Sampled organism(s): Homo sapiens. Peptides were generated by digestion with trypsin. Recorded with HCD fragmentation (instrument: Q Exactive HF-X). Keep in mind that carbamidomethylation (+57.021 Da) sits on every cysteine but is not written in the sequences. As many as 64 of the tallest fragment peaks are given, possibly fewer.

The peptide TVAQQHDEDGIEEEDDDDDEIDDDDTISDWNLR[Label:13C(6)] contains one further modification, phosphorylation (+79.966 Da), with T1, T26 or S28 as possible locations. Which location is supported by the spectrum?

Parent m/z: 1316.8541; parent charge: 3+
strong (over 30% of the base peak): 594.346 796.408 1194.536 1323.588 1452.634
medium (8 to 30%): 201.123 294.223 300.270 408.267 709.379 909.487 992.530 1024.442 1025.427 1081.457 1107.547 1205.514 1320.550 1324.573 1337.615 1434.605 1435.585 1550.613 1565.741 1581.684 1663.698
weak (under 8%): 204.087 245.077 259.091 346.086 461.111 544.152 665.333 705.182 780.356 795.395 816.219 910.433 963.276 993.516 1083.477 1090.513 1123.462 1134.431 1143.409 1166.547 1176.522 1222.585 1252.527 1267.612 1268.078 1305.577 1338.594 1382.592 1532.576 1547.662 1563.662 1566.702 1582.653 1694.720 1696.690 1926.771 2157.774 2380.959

Judged by y6+ at 796.408 and y7+ at 909.487, the fit is to T26 and not to S28. The ion evidence from b11+ at 1194.536, b12+ at 1323.588 and y12+ at 1550.613 matches a modified T26 and not a modification on T1. Site assignment: T26 (TVAQQHDEDGIEEEDDDDDEIDDDDT[Phospho]ISDWNLR[Label:13C(6)]).

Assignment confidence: firm
Assigned peaks:
mz,ion
294.22,y2+
408.27,y3+
594.35,y4+
709.38,y5+
796.41,y6+
909.49,y7+
1090.51,y8+
1205.51,y9+
1320.55,y10+
1435.59,y11+
1550.61,y12+
1663.70,y13+
201.12,b2+
665.33,b6+
780.36,b7+
1024.44,b9+
1081.46,b10+
1194.54,b11+
1323.59,b12+
1452.63,b13+
1581.68,b14+
1696.69,b15+
1926.77,b17+
1143.41,b20++
992.53,y8-H3PO4+
1107.55,y9-H3PO4+
1222.59,y10-H3PO4+
1337.62,y11-H3PO4+
1532.58,y12-H2O+
1565.74,y13-H3PO4+
1176.52,b11-H2O+
1305.58,b12-H2O+
1434.61,b13-H2O+
1563.66,b14-H2O+
1134.43,b20-H2O++
2380.96,b21-H2O+
1166.55,a11+
245.08,internal DE
259.09,internal EE
346.09,internal DDD